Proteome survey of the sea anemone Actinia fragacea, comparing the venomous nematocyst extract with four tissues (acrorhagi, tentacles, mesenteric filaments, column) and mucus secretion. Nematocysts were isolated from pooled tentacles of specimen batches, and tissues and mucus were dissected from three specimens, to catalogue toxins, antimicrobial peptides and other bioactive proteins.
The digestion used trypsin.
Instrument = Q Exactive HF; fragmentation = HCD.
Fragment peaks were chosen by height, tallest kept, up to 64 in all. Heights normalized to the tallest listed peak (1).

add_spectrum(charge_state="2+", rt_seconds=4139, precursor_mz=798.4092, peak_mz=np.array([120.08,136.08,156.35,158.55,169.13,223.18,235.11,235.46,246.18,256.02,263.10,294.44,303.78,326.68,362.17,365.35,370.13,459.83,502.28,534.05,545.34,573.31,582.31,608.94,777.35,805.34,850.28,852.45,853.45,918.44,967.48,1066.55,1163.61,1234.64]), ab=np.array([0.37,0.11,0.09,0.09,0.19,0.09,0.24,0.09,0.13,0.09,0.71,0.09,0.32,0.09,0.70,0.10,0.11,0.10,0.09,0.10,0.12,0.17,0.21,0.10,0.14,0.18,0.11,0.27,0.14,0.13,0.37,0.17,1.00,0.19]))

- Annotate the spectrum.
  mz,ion
246.18,y2
545.34,y4
852.45,y7
967.48,y8
1066.55,y9
1163.61,y10
582.31,y10 2+
1234.64,y11
263.10,b2
362.17,b3
573.31,y10-H2O 2+
235.11,a2
120.08,immonium F
136.08,immonium Y

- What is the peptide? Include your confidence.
  FDVAPVDGSYWIVK (prob. 99%)